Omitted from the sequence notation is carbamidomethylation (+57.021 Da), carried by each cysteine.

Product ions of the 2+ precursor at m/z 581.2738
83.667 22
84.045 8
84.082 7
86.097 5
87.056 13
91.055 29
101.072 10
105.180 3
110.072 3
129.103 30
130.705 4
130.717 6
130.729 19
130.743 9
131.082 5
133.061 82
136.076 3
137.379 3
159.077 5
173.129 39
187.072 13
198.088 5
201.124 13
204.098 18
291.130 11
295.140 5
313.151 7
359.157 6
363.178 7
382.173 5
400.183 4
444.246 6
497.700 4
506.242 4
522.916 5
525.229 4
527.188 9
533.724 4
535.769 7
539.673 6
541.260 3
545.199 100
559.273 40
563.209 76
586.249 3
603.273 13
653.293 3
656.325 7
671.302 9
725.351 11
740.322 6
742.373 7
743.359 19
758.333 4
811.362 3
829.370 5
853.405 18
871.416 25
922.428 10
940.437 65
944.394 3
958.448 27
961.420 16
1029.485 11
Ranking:
  SLKDDPSQSAN | very high
PTMs: none | Formula: C46H76N14O21 | Theoretical neutral mass: 1160.5309 Da | Error: +1.8 ppm | Intensity explained: 57% | Species: Staphylococcus aureus | Observed mass: 1160.533 Da | Stretches of unproven order: S1-L2, K3-D4
Ions assigned: 84.045 -> imm Q-NH3 | 84.082 -> imm K-NH3 | 86.097 -> imm L/I | 87.056 -> imm N | 101.072 -> imm Q | 131.082 -> internal SA-CO | 133.061 -> y(1) | 159.077 -> internal SA | 173.129 -> a(2) | 187.072 -> y(2)-NH3 | 201.124 -> b(2) | 204.098 -> y(2) | 291.130 -> y(3) | 295.140 -> internal PSQ-H2O | 313.151 -> internal PSQ | 359.157 -> internal KDD | 363.178 -> b(7)-H2O++ | 400.183 -> internal PSQS | 444.246 -> b(4) | 506.242 -> b(10)-H2O++ | 541.260 -> b(5)-H2O | 559.273 -> b(5) | 586.249 -> y(6)-NH3 | 603.273 -> y(6) | 656.325 -> b(6) | 725.351 -> b(7)-H2O | 743.359 -> b(7) | 853.405 -> b(8)-H2O | 871.416 -> b(8) | 940.437 -> b(9)-H2O | 944.394 -> y(9)-NH3 | 958.448 -> b(9) | 961.420 -> y(9) | 1029.485 -> b(10)

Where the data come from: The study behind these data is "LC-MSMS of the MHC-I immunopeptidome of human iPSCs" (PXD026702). This sample is of Homo sapiens origin. Proteolytic digestion was not part of the sample preparation. Measurements were performed with Q Exactive HF as the instrument.